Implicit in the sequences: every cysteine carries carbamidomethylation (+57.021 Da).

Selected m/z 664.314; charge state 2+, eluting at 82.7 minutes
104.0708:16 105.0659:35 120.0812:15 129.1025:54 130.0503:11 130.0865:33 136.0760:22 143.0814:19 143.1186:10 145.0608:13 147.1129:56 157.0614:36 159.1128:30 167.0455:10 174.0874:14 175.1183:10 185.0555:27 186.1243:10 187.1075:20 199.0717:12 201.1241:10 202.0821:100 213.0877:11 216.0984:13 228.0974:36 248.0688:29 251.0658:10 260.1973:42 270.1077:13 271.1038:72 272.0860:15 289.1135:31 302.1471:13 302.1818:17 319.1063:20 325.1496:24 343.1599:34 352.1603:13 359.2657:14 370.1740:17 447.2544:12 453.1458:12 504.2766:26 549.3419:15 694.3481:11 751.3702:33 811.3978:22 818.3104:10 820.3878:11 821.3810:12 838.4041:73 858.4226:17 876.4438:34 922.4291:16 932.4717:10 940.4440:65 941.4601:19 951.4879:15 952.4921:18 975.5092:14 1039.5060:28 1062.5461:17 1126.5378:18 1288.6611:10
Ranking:
1. SNSVEM[+15.9949]DW[+3.9949]VLK	high, 90%
Molecular formula: C56H90N14O21S; Matched intensity: 48%; Cleavages seen: 8 of 10; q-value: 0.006; Source protein: Heterogeneous nuclear ribonucleoprotein H2 (HNRNPH2, P55795); Location: 88-98; Species: Homo sapiens
What each peak is: 129.10 [y1-H2O+]; 130.09 [y1-NH3+]; 147.11 [y1+]; 174.09 [a2+]; 185.06 [b2-NH3+]; 202.08 [b2+]; 260.20 [y2+]; 271.10 [b3-H2O+]; 272.09 [b3-NH3+]; 289.11 [b3+]; 359.27 [y3+]; 370.17 [b4-H2O+]; 453.15 [int(M[+15.9949]DW[+3.9949])]; 549.34 [y4+]; 811.40 [y6+]; 876.44 [y7-CH4SO+]; 922.43 [y7-H2O+]; 940.44 [y7+]; 975.51 [y8-CH4SO+]; 1039.51 [y8+]; 1062.55 [y9-CH4SO+]; 1126.54 [y9+]

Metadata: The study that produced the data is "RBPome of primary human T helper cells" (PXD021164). The analysed material came from Homo sapiens. Experimental condition: material: induced regulatory CD4+ T cells; treatment: UV crosslinking; extract: oligo-dT RNA interactome capture eluate, RNase treated. Proteins were digested with trypsin. Instrument used: Q Exactive HF. Fragmentation used: HCD.